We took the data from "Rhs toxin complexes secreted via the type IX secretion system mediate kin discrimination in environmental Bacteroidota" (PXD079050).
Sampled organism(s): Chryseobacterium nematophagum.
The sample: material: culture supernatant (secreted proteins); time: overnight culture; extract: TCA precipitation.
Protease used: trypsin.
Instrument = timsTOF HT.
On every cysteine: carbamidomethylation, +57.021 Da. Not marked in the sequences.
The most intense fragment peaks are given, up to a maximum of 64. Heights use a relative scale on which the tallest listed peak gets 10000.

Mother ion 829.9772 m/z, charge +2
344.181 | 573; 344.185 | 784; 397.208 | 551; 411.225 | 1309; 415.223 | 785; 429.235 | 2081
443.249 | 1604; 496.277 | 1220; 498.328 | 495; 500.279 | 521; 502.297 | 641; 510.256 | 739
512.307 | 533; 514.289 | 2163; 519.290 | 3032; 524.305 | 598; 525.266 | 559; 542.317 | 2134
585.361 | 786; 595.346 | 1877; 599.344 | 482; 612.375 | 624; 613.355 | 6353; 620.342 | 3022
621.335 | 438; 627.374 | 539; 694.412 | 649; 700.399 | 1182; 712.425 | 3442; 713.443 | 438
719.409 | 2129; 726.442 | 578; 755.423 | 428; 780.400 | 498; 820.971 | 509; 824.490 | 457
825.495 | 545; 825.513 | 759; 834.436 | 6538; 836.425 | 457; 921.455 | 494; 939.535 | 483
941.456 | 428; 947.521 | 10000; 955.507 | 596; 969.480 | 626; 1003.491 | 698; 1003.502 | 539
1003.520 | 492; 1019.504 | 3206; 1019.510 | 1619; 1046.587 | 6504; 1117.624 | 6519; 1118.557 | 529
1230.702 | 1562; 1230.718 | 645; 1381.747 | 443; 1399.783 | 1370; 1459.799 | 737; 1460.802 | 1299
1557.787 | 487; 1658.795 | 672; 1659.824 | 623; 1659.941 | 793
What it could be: {"VVTELAVLDVTPAGFK": "confident, 99%"}
PTMs: none; Precursor error: +6.5 ppm; Intensity explained: 67%; Observed mass: 1657.940 Da; Residues the ladder does not order: T3-E4, P12-K16
Peak labels: 947.521: y9; 834.436: y8; 1117.624: y11; 1046.587: y10; 613.355: b6; 712.425: b7; 519.290: y5; 620.342: y6; 542.317: b5; 719.409: y7; 429.235: b4; 595.346: b6-18; 443.249: internal VTEL; 1230.702: y12; 411.225: b4-18; 1460.802: y14; 585.361: a6; 825.513: b8; 694.412: b7-18; 524.305: b5-18; 344.181: internal TEL; 820.971: prec-18^2